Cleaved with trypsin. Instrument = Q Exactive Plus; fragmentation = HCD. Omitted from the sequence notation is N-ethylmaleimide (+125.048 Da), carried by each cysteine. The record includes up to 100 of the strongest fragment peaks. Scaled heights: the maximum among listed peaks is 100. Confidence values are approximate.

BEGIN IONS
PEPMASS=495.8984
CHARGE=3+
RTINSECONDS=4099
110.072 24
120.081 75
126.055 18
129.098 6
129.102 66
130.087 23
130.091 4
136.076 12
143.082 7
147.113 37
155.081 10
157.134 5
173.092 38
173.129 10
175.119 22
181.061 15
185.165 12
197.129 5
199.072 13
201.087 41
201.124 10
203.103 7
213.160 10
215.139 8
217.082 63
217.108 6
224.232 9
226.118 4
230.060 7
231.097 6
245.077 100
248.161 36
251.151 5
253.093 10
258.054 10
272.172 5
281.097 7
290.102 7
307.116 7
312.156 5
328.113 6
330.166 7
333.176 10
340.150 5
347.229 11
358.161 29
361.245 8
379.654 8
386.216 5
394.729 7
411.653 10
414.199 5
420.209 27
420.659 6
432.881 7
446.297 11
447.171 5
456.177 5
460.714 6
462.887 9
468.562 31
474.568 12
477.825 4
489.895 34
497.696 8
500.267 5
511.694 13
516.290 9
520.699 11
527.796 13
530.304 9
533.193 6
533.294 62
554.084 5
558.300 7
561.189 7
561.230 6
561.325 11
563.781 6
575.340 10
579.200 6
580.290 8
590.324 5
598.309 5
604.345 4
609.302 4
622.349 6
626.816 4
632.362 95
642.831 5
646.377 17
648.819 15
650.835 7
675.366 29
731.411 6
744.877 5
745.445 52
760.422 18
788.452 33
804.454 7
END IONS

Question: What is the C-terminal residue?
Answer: Residue: lysine (K).

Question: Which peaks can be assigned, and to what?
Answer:
147.113: y1
248.161: y2
347.229: y3
446.297: y4
575.340: y5
646.377: y6
760.422: y7
580.290: y10++
648.819: y11++
432.881: y11+++
579.200: b4
290.102: b4++
420.659: b6++
456.177: b7++
520.699: b8++
129.102: y1-H2O
130.087: y1-NH3
215.139: y4-NH3++
561.189: b4-H2O
281.097: b4-H2O++
411.653: b6-H2O++
447.171: b7-H2O++
511.694: b8-H2O++
561.230: b9-H2O++
474.568: p-CH4SO+++
489.895: p-H2O+++
414.199: int(NAEV)
110.072: immonium H
120.081: immonium F

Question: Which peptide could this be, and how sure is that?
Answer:
  (ac)-M(ox)HDHFNAEVVTK	probable